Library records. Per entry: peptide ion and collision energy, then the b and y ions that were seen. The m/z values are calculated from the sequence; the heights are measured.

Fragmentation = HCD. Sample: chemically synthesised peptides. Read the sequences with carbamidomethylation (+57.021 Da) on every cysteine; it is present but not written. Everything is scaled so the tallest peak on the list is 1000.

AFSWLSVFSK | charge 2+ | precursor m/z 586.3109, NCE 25
147.113/30 [y1]
219.113/340 [b2]
234.145/90 [y2]
306.145/120 [b3]
381.213/240 [y3]
477.258/60 [y8^2]
480.282/100 [y4]
492.224/20 [b4]
550.792/50 [y9^2]
567.314/400 [y5]
605.308/40 [b5]
680.398/360 [y6]
692.340/10 [b6]
791.409/20 [b7]
866.477/250 [y7]
953.509/1000 [y8]
1100.578/20 [y9]

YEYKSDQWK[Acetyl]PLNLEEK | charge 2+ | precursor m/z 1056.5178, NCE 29
147.113/50 [y1]
276.155/150 [y2]
293.113/250 [b2]
405.198/90 [y3]
456.177/90 [b3]
518.282/90 [y4]
632.325/160 [y5]
671.304/60 [b5]
745.409/20 [y6]
786.330/100 [b6]
828.933/90 [y13^2]
842.462/1000 [y7]
910.465/150 [y14^2]
914.389/60 [b7]
974.986/20 [y15^2]
1012.567/200 [y8]
1100.468/60 [b8]
1198.647/80 [y9]
1270.574/230 [b9]
1326.705/30 [y10]
1441.732/50 [y11]
1528.764/110 [y12]

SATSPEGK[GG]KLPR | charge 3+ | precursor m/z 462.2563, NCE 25
159.076/180 [b2]
260.124/30 [b3]
272.172/20 [y2]
385.256/20 [y3]
406.759/30 [y6^2]
471.280/10 [y7^2]
513.351/10 [y4]
519.806/560 [y8^2]
563.322/360 [y9^2]
613.846/1000 [y10^2]
649.365/60 [y11^2]
812.510/20 [y6]
1038.605/20 [y8]

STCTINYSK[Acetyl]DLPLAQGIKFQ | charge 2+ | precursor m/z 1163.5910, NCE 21
422.240/290 [y3]
563.249/90 [b5]
592.345/130 [y5]
720.404/110 [y6]
791.441/290 [y7]
840.356/110 [b7]
1001.578/1000 [y9]
1090.556/320 [b19^2]
1114.662/130 [y10]
1212.520/140 [b10]
1229.689/100 [y11]
1325.604/340 [b11]
1399.794/110 [y12]
1486.826/380 [y13]
1535.741/130 [b13]
1649.890/110 [y14]
1734.837/90 [b15]
1763.933/240 [y15]

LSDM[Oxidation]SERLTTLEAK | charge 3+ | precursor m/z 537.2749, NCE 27
147.113/30 [y1]
201.123/120 [b2]
218.150/120 [y2]
316.150/10 [b3]
347.193/10 [y3]
418.184/10 [b7^2]
460.277/10 [y4]
466.282/10 [y8^2]
525.250/20 [b9^2]
530.803/20 [y9^2]
561.324/30 [y5]
574.320/70 [y10^2]
647.837/100 [y11^2]
662.372/20 [y6]
696.837/20 [b12^2]
705.351/530 [y12^2]
748.867/1000 [y13^2]